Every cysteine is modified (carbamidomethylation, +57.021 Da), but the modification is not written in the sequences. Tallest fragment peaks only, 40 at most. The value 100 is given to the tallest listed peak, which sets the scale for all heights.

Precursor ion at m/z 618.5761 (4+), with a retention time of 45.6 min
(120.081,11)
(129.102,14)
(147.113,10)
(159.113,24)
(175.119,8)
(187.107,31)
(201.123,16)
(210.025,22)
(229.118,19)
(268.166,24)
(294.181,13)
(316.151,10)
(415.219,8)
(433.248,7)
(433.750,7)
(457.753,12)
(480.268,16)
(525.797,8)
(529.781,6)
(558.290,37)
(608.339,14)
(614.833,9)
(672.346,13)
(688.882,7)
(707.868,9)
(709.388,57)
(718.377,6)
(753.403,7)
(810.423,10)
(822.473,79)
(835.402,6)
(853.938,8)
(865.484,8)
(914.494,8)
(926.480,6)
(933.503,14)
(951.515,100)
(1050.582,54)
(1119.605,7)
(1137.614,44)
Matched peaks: y11(2+) at 558.290, y4 at 480.268, a2 at 129.102, y13(2+) at 672.346, y8(2+) at 457.753, imm. F at 120.081, y14(2+) at 707.868, y12(2+) at 614.833, y8 at 914.494, y1 at 175.119, y6 at 718.377, b10-18 at 926.480, y10(2+) at 529.781
Assignment: VGNFPASAVTLADLGGSPVTHPAHR, high, 90%
Modified residues: none
Formula: C109H171N33O33
Intensity explained: 20%
Backbone bonds with an ion: 9 of 24
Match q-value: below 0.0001
From protein: Non-receptor tyrosine-protein kinase TNK1 (Tnk1, Q99ML2)
Protein's organism: Mus musculus
Probable co-eluting peptide: VSVELTNSLFK/2 at m/z 618.85, with y1 at 147.113, b2 at 187.107, y2 at 294.181, b4 at 415.219, y5 at 608.339, y6 at 709.388, y7 at 822.473, y8 at 951.515, y9 at 1050.582, y10 at 1137.614

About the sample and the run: The biological material was derived from Mus musculus. Experimental condition: material: keratinocytes; genotype: Cre-inducible TurboID-MAP3K1 transgenic. The digesting enzyme was trypsin. Recorded with HCD fragmentation (instrument: Orbitrap Eclipse).